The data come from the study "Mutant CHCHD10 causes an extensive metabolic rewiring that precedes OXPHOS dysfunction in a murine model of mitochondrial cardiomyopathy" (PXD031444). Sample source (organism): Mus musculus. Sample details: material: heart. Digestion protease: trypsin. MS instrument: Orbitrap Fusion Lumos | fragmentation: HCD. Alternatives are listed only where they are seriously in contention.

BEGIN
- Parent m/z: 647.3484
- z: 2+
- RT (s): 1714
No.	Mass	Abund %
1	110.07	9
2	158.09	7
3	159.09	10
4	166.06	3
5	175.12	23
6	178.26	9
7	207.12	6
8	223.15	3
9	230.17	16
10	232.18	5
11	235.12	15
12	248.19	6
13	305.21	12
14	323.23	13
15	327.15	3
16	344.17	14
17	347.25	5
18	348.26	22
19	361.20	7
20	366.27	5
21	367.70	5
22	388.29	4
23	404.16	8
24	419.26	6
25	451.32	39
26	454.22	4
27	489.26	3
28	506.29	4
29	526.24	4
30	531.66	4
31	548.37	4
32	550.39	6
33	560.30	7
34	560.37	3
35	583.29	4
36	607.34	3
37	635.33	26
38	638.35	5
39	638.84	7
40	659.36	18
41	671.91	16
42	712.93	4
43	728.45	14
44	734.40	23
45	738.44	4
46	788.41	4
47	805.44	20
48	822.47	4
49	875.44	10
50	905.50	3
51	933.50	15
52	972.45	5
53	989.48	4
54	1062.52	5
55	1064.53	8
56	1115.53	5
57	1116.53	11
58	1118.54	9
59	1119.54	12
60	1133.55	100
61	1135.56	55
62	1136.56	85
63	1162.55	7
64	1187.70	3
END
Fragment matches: 158.09 (y(1)-NH3), 159.09 (immonium W), 175.12 (y(1)), 305.21 (intact tag), 344.17 (y(2)-NH3), 361.20 (y(2)), 419.26 (b(1)), 489.26 (y(3)), 506.29 (b(2)), 560.30 (y(4)), 607.34 (a(3)), 635.33 (b(3)), 638.35 (prec-H2O^2), 638.84 (prec-NH3^2), 659.36 (y(5)), 734.40 (b(4)), 788.41 (y(6)), 805.44 (b(5)), 875.44 (y(7)), 905.50 (a(6)), 933.50 (b(6))
Plausible peptides: {"[TMTpro]-NSEVAQWR": "99%"}
Mods: a TMTpro tag on the N-terminus; Formula: C50[13C]7H89N15[15N]2O17; Precursor error: +1.9 ppm; Share of listed intensity explained: 29%; Cleavages seen: 7 of 7; Neutral mass: 1292.682 Da; Termini: one end was not made by the enzyme; Residues whose order the peaks leave open: none